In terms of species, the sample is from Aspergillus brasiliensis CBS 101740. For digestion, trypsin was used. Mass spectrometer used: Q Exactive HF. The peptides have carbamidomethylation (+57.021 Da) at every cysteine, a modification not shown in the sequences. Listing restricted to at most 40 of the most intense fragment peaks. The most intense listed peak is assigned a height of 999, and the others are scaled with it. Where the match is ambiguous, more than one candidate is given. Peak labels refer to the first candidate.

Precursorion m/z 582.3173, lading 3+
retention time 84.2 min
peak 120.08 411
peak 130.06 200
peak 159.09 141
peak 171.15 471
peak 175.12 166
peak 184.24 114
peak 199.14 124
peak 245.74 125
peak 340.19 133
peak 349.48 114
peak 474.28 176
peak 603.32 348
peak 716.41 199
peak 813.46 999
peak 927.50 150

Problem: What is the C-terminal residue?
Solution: Arginine, written R.

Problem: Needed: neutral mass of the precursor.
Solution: 1743.930 Da, the result of (m/z minus 1.00728) times 3.

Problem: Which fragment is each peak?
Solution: y1 175.12, y3 474.28, y4 603.32, y5 716.41, y6 813.46, y7 927.50, b2 199.14, a2 171.15, int PLE 340.19, F immonium 120.08, W immonium 159.09

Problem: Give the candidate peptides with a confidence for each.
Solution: VVNSASFLNPLELWR
ID confidence: firm, 99%
Alternative assignments: none found

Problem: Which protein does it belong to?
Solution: Cholesterol oxidase (ASPBRDRAFT_204420, A0A1L9URA2), residues 833 to 847.

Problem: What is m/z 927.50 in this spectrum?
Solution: Ion y7 is the peak at m/z 927.50: the last 7 residues (NPLELWR), charge 1+.